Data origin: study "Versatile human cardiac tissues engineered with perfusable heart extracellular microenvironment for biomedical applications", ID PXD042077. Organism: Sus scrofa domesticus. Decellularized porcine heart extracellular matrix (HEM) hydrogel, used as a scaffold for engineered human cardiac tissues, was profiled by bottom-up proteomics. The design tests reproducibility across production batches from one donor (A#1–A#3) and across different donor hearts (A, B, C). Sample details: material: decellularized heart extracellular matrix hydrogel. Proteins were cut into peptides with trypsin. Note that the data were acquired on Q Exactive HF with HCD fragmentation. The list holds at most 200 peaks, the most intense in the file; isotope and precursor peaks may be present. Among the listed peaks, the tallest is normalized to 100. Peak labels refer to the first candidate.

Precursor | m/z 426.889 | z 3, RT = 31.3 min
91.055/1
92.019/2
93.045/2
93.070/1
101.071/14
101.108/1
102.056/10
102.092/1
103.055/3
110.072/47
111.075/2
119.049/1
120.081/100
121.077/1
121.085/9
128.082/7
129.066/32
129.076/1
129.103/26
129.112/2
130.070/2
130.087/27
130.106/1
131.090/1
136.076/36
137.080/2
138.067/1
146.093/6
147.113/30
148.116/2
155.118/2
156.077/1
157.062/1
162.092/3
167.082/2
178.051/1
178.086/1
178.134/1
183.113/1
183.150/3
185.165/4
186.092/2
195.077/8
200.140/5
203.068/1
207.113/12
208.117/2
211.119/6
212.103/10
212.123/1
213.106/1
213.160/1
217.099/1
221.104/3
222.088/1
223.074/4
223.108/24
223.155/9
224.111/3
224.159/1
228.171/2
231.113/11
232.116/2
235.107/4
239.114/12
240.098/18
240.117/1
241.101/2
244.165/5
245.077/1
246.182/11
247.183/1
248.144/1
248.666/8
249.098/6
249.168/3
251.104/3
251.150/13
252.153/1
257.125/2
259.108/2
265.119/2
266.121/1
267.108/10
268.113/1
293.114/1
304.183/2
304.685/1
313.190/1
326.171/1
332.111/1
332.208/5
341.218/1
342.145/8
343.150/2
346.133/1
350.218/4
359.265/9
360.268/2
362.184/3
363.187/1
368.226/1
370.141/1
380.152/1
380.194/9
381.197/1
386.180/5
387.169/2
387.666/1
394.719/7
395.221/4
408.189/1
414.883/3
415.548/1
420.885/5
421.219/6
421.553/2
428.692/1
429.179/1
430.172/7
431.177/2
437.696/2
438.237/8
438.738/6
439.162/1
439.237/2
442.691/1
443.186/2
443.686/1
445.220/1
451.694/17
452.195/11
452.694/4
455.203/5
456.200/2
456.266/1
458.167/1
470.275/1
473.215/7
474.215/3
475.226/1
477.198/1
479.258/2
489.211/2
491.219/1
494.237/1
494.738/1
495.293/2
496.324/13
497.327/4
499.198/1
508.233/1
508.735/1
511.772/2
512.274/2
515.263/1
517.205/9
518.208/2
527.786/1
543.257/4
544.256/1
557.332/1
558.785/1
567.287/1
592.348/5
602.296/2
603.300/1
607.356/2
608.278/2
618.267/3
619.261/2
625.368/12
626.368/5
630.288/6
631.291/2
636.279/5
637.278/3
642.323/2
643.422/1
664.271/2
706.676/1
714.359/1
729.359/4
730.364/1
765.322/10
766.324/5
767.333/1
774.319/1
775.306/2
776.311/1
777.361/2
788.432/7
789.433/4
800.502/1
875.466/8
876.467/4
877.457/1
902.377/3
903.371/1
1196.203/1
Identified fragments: 101.071: a1, 101.108: K immonium, 102.056: E immonium, 110.072: H immonium, 111.075: H immonium iso1, 120.081: F immonium, 121.085: F immonium iso1, 129.103: y1-H2O, 130.087: y1-NH3, 131.090: y1-NH3 iso1, 136.076: Y immonium, 137.080: Y immonium iso1, 147.113: y1, 148.116: y1 iso1, 185.165: IV-CO internal, 207.113: FS-CO internal, 208.117: FS-CO internal iso1, 213.160: IV internal, 217.099: FS-H2O internal, 223.108: SY-CO internal, 223.155: HI-CO internal, 224.111: SY-CO internal iso1, 224.159: HI-CO internal iso1, 228.171: y2-H2O, 235.107: FS internal, 239.114: b2-H2O, 240.098: b2-NH3, 240.117: b2-H2O iso1, 241.101: b2-NH3 iso1, 246.182: y2, 247.183: y2 iso1, 248.666: y4++, 249.098: EH-H2O internal, 249.168: y4++ iso1, 251.104: SY internal, 251.150: HI internal, 252.153: HI internal iso1, 257.125: b2, 265.119: YE-CO internal, 267.108: EH internal, 268.113: EH internal iso1, 293.114: YE internal, 304.183: y5-H2O++, 304.685: y5-H2O++ iso1, 313.190: y5++, 350.218: HIV internal, 359.265: y3, 360.268: y3 iso1, 362.184: EHI-H2O internal, 363.187: EHI-H2O internal iso1, 380.194: EHI internal, 381.197: EHI internal iso1, 386.180: b3-H2O, 387.169: b3-NH3, 394.719: y6++, 395.221: y6++ iso1, 420.885: prec-H2O+++, 421.219: prec-H2O+++ iso1, 421.553: prec-H2O+++ iso2, 430.172: YEH internal, 431.177: YEH internal iso1, 438.237: y7++, 438.738: y7++ iso1, 439.237: y7++ iso2, 451.694: b7-H2O++, 452.195: b7-H2O++ iso1, 452.694: b7-H2O++ iso2, 473.215: b4-H2O, 474.215: b4-H2O iso1, 496.324: y4, 497.327: y4 iso1, 508.233: b8-H2O++, 508.735: b8-H2O++ iso1, 511.772: y8++, 512.274: y8++ iso1, 517.205: SYEH internal, 518.208: SYEH internal iso1, 543.257: YEHI internal, 544.256: YEHI internal iso1, 567.287: y9-NH3++, 607.356: y5-H2O, 625.368: y5, 626.368: y5 iso1, 636.279: b5-H2O, 637.278: b5-H2O iso1, 765.322: b6-H2O, 766.324: b6-H2O iso1, 767.333: b6-H2O iso2, 788.432: y6, 789.433: y6 iso1, 875.466: y7, 876.467: y7 iso1, 902.377: b7-H2O
Top candidate: QQFSYEHIVK [0.99]
Bond coverage: 8 of 9
Neutral mass: 1277.645 Da